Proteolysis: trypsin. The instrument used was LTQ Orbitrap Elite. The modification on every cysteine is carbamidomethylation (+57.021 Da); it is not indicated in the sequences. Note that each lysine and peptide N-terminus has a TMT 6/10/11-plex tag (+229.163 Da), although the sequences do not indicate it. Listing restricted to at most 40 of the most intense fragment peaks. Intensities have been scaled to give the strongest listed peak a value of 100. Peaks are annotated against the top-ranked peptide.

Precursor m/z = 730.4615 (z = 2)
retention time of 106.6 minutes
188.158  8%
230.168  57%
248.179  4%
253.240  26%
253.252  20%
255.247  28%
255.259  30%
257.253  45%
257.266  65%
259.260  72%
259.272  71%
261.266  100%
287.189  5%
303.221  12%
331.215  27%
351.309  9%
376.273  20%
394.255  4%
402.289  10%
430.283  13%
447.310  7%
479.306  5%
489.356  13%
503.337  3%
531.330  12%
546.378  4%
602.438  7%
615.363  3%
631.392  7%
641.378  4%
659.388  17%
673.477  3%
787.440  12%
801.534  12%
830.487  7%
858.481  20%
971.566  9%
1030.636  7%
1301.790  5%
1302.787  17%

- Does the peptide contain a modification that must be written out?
  None to report.

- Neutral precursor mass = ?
  1458.908 Da. Working: subtract the proton mass 1.00728 from the m/z, then multiply by 2.

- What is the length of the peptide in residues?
  10 residues long.

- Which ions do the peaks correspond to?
  230.168 (intact tag), 303.221 (a1), 331.215 (b1), 376.273 (y1), 402.289 (a2), 430.283 (b2), 489.356 (y2), 503.337 (a3), 531.330 (b3), 602.438 (y3), 631.392 (a4), 641.378 (b4-H2O), 659.388 (b4), 673.477 (y4), 787.440 (b6), 801.534 (y6), 830.487 (a7), 858.481 (b7), 971.566 (b8), 1030.636 (y8)

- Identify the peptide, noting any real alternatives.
  TVTQAGALLK 0.99

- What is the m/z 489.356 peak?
  m/z 489.356, ion y2, the last 2 residues (LK), charge 1+.

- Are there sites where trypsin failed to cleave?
  No site was missed.

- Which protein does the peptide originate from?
  GTP:AMP phosphotransferase, mitochondrial (MGAL_10B066388, A0A8B6EUN2), residues 93 to 102; number of other genes with the same peptide: 2.

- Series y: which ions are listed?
  y1, y2, y3, y4, y6 and y8.